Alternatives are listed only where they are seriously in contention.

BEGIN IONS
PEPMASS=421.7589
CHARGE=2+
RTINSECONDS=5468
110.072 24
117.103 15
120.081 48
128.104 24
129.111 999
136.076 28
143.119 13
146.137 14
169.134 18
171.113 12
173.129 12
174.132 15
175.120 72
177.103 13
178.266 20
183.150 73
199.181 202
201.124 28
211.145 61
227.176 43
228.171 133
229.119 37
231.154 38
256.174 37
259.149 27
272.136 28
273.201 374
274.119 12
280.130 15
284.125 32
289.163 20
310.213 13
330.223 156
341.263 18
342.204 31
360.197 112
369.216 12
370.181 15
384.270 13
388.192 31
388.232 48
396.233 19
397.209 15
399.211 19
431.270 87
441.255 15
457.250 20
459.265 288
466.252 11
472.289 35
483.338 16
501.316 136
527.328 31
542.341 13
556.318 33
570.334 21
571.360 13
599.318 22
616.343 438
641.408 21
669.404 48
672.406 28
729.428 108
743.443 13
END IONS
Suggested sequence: LLDLVNR
Probability: 0.99
Competing matches: n/a
PTMs: none; Elemental formula: C37H67N11O11; Monoisotopic mass: 841.5022 Da; Explained intensity: 26%; Bonds covered: 6 of 6; Protein: ATP-dependent RNA helicase protein (rhlE2, Q2K5G8); Order not fixed by the main ion series: none
Peaks accounted for: 175.12 -> y(1) | 289.16 -> y(2) | 388.23 -> y(3) | 501.32 -> y(4) | 616.34 -> y(5) | 729.43 -> y(6) | 227.18 -> b(2) | 342.20 -> b(3) | 272.14 -> y(2)-NH3 | 599.32 -> y(5)-NH3 | 199.18 -> a(2)

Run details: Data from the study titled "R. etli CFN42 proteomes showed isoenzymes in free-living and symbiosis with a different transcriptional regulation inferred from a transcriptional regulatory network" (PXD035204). Organism: Rhizobium etli CFN 42. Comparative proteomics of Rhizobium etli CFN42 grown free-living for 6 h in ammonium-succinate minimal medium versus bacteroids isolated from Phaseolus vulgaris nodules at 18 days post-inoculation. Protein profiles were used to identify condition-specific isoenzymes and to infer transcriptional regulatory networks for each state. Proteins were subjected to digestion with trypsin. For these measurements the instrument was LTQ and fragmentation was done by HCD.